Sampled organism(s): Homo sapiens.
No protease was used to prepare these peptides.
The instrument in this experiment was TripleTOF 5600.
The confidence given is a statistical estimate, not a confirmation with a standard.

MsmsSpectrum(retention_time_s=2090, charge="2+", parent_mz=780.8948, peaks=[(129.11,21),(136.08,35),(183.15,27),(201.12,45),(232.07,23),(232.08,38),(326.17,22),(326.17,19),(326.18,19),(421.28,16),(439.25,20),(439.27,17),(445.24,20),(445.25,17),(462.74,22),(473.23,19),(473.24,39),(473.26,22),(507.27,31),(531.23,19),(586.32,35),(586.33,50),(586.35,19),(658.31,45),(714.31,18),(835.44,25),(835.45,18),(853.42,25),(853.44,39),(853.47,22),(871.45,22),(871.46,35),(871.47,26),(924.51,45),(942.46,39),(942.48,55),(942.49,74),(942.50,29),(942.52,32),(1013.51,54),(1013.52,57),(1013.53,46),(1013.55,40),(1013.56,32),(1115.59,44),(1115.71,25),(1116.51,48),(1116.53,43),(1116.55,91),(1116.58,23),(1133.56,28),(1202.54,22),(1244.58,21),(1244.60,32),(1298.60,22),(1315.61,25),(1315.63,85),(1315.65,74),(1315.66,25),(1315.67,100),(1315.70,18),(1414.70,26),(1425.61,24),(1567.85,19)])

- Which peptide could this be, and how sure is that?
  LPIDFPTSAACQAVAG [99%]

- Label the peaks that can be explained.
  - y5+, 445.24
- b4+, 439.25
- b5+ +F, 586.32
- b8+ +PTS, 871.46
- b9+ +A, 942.49
- b10+ +A, 1013.53
- b11+ +C, 1116.53
- b12+ +Q, 1244.60
- b13+ +A, 1315.63
- b14+ +V, 1414.70
- y6-NH3+, 531.23
- b8-H2O+, 853.44
- b13-NH3+, 1298.60
- a2+, 183.15
- int. PID, 326.17